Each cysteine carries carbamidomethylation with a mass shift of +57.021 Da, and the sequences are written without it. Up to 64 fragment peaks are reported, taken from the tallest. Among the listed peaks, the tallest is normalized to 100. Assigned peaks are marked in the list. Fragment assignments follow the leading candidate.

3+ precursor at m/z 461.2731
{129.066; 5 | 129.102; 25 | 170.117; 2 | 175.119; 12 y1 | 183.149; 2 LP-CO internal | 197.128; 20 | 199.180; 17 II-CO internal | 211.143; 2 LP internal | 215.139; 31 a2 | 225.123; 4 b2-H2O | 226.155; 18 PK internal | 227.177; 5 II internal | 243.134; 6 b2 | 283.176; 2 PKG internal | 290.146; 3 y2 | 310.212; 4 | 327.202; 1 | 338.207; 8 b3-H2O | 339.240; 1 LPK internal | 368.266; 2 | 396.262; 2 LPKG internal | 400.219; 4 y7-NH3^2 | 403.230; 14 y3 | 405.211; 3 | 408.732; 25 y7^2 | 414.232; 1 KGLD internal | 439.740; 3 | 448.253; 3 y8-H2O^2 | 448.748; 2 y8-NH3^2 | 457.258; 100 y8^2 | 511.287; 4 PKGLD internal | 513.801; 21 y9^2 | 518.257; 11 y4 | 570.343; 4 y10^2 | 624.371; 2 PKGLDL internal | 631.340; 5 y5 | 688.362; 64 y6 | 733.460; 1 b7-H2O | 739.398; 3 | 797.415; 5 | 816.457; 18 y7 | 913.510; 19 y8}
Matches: {"EIILPKGLDLDR": "secure"}
Modified residues: none | Calculated mass: 1380.7977 Da | Precursor mass error: -0.1 ppm | Intensity explained: 85%

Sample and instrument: How were the ions fragmented? By HCD. Material: synthetic peptides.